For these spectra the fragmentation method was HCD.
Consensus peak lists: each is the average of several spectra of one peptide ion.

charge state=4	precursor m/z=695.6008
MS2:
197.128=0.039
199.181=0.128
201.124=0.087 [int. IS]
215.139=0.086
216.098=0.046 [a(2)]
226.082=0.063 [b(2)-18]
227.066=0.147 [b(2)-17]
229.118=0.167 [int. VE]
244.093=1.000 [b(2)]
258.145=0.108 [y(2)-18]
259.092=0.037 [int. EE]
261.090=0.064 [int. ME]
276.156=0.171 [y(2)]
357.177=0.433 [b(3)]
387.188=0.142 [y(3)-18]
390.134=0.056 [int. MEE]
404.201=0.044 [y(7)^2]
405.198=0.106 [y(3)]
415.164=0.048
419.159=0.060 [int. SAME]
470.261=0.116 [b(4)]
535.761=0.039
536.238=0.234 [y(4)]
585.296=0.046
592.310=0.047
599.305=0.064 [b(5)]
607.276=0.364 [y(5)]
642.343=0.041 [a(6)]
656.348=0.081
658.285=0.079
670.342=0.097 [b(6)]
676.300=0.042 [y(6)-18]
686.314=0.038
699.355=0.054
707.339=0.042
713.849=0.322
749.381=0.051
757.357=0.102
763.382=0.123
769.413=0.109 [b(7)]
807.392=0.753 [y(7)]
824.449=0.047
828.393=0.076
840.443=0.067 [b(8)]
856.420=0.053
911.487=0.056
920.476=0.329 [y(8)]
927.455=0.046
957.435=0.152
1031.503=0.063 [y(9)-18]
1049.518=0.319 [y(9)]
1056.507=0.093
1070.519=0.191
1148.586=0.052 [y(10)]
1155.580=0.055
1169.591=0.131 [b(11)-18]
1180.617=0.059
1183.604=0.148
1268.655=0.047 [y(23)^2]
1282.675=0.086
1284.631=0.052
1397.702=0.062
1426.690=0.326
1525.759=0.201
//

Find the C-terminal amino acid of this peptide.
K, that is, lysine.

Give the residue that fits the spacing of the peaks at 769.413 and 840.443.
A gap of 71.030 fits alanine (A), residue mass 71.037.

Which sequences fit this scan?
DQIIEAVAA[+42.0470]M[+15.9949]SVMDVVELISAMEEK, 85% or DQIIEAVAA[+42.0470]MSVM[+15.9949]DVVELISAMEEK, 10%

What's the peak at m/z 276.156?
m/z 276.156 represents y(2), namely the last 2 residues (EK), charge 1+.

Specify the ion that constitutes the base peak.
It is b(2) at m/z 244.093: the first 2 residues (DQ), charge 1+.